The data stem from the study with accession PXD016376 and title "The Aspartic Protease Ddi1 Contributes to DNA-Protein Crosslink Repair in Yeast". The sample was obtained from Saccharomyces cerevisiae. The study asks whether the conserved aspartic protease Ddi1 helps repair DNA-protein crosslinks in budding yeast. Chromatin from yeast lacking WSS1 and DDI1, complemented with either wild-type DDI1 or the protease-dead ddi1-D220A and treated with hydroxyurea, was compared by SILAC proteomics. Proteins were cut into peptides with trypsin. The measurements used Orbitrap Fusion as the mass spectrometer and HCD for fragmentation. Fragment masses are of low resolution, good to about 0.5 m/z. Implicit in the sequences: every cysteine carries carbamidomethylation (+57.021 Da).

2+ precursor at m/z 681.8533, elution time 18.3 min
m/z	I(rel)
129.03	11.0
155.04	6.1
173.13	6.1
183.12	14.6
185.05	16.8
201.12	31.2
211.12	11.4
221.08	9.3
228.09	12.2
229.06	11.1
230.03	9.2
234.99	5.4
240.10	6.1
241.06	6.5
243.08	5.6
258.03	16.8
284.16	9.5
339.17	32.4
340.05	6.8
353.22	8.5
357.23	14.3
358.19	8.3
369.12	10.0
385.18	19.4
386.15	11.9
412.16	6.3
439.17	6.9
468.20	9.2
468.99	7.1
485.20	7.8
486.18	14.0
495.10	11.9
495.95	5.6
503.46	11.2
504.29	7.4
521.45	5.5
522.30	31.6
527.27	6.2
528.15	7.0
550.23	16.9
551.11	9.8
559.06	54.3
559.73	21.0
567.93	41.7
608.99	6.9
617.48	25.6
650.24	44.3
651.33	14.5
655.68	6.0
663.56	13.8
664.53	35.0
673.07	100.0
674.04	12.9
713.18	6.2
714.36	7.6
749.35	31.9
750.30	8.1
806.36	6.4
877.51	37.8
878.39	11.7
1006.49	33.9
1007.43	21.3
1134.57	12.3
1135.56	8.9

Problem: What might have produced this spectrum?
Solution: EVQEQVQHTVR[+10.0083], 99%

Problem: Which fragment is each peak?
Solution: 673.07 -> parent-H2O++, 650.24 -> y5, 567.93 -> y9++, 877.51 -> y7, 1006.49 -> y8, 339.17 -> b3-H2O, 749.35 -> y6, 522.30 -> y4, 201.12 -> a2, 617.48 -> y10++, 1007.43 -> y8 13C, 385.18 -> y3, 185.05 -> y1, 651.33 -> y5 13C, 357.23 -> b3, 486.18 -> b4, 1134.57 -> y9, 878.39 -> y7 13C, 211.12 -> b2-H2O, 229.06 -> b2, 284.16 -> y2, 468.20 -> b4-H2O, 1135.56 -> y9 13C, 750.30 -> y6 13C, 439.17 -> y7++, 713.18 -> b6

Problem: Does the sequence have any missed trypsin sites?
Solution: The peptide contains none.

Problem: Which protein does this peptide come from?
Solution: Vacuolar transporter chaperone complex subunit 4 (VTC4, P47075), residues 76 to 86.

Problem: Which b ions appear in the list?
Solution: b2, b3, b4 and b6.

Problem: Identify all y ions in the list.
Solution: y1, y2, y3, y4, y5, y6, y7, y8, y9 and y10.